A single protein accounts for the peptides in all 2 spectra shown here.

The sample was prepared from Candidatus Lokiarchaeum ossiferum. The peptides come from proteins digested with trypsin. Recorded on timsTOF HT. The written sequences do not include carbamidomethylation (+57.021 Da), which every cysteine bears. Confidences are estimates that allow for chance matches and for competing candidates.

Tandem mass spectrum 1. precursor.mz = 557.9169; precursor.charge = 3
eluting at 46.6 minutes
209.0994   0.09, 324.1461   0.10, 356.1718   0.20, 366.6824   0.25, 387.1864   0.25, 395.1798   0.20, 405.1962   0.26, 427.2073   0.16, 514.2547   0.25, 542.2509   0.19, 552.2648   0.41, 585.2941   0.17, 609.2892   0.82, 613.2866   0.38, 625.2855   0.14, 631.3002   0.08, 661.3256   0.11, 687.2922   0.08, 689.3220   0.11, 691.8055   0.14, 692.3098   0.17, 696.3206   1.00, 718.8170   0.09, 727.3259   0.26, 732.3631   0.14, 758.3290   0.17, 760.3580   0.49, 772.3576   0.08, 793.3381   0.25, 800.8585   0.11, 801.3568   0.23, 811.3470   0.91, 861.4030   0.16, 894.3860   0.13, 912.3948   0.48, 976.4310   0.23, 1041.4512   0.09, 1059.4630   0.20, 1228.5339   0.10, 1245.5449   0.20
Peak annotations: y3 at 405.1962, y4 at 552.2648, y5 at 609.2892, y6 at 696.3206, y7 at 811.3470, y8 at 912.3948, y9 at 1059.4630, y10 at 1245.5449, y11^2+ at 691.8055, y12^2+ at 727.3259, y13^2+ at 800.8585, b4 at 427.2073, b5 at 613.2866, b6 at 760.3580, b7 at 861.4030, b8 at 976.4310, y3-H2O at 387.1864, y7-H2O at 793.3381, y8-H2O at 894.3860, y9-H2O at 1041.4512, y12-NH3^2+ at 718.8170, a5 at 585.2941, a6 at 732.3631, internal HW at 324.1461, internal FAH at 356.1718, internal AHW at 395.1798, internal FAHW at 542.2509, y11^2+ isotope at 692.3098
Candidate: AFAHWFTDSGFEEK
Certainty: 99%
Alternative assignments: n/a

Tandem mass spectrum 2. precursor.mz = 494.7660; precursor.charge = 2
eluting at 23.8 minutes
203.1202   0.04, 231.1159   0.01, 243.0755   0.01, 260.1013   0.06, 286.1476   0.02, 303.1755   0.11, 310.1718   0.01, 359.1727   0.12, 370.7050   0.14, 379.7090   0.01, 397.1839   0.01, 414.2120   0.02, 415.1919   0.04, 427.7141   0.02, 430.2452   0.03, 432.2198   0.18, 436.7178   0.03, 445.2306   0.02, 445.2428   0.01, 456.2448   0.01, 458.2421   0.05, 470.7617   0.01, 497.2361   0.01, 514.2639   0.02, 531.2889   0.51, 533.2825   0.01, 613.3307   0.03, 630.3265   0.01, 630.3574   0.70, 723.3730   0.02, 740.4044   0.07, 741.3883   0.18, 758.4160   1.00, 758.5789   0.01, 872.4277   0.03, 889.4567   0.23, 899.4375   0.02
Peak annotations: y2 at 303.1755, y3 at 432.2198, y4 at 531.2889, y5 at 630.3574, y6 at 758.4160, y6^2+ at 379.7090, y7 at 889.4567, y7^2+ at 445.2306, b2 at 231.1159, b3 at 359.1727, b4 at 458.2421, y2-NH3 at 286.1476, y3-H2O at 414.2120, y3-NH3 at 415.1919, y4-NH3 at 514.2639, y5-NH3 at 613.3307, y6-H2O at 740.4044, y6-NH3 at 741.3883, y6-H2O^2+ at 370.7050, y7-NH3 at 872.4277, y7-NH3^2+ at 436.7178, a2 at 203.1202, a4 at 430.2452, internal QVVE at 456.2448
Candidate: VMQVVEQR
Certainty: 99%
Alternative assignments: n/a

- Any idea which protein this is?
  Tubulin-like protein CetZ (NEF87_000710, A0ABY6HLN7).

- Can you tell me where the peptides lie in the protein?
  VMQVVEQR (112-119), AFAHWFTDSGFEEK (387-400).

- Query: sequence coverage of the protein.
  Covered: 22 of 423 residues = 5%.